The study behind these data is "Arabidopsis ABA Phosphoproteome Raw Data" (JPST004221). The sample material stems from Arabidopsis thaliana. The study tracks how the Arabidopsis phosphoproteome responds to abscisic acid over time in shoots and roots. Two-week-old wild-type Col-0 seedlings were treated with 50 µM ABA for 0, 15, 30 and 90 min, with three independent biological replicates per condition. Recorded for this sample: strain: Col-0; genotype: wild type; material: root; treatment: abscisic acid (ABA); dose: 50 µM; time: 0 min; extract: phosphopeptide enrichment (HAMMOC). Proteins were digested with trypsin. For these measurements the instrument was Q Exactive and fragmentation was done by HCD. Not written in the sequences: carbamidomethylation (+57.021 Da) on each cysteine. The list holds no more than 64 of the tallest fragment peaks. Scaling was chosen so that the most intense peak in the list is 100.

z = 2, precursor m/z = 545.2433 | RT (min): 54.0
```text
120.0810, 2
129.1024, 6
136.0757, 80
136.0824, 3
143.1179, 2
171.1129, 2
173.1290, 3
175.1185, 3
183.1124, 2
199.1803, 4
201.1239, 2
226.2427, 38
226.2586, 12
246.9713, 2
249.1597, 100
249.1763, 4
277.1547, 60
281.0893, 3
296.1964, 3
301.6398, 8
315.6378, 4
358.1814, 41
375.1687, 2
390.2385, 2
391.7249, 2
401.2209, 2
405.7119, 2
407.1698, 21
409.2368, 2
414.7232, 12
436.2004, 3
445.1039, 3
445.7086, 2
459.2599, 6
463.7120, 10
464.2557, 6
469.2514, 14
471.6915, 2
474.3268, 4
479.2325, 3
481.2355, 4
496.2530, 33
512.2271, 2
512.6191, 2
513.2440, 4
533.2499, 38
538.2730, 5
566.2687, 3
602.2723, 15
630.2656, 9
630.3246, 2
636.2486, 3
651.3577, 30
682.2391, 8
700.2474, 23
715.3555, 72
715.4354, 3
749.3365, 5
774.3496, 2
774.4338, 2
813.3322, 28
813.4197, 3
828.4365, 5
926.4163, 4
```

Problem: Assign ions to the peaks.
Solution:
m/z 175.1185: y1 +R
m/z 436.2004: y3 +NM[Oxidation]
m/z 533.2499: y4 +P
m/z 700.2474: y5 +S[Phospho]
m/z 813.3322: y6 +L
m/z 407.1698: y6(2+)
m/z 926.4163: y7 +L
m/z 463.7120: y7(2+)
m/z 277.1547: b2 +YL
m/z 390.2385: b3 +L
m/z 469.2514: y4-CH4SO
m/z 602.2723: y5-H3PO4
m/z 636.2486: y5-CH4SO
m/z 682.2391: y5-H2O
m/z 301.6398: y5-H3PO4(2+)
m/z 715.3555: y6-H3PO4
m/z 749.3365: y6-CH4SO
m/z 358.1814: y6-H3PO4(2+)
m/z 375.1687: y6-CH4SO(2+)
m/z 828.4365: y7-H3PO4
m/z 414.7232: y7-H3PO4(2+)
m/z 459.2599: b4-H3PO4
m/z 249.1597: a2
m/z 496.2530: precursor-H3PO4(2+)
m/z 513.2440: precursor-CH4SO(2+)
m/z 281.0893: int(LS[Phospho])
m/z 136.0757: imm Y

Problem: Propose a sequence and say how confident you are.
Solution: {"YLLS[Phospho]PNM[Oxidation]R": "99%"}

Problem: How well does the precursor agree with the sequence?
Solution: Computed m/z 545.2436, giving -0.5 ppm error.